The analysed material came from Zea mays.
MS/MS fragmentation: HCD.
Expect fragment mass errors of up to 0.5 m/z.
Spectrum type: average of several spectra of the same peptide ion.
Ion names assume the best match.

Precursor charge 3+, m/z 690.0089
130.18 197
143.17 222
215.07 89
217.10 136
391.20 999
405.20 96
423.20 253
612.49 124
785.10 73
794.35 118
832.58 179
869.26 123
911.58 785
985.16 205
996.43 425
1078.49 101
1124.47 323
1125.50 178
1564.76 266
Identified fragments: y3 = 423.20; y6 = 794.35; y8 = 996.43; y9 = 1124.47; y10++ = 612.49; y13 = 1564.76; y14++ = 832.58; y16++ = 911.58; y17++ = 985.16; b4 = 405.20; y9 13C = 1125.50
Possible identities:
#1 VFASVPEDVKSDEELFEK - 99%
PTMs: none
Order taken from the database: A3-S4, P6-D8, S11-D12, E13-L15, F16-K18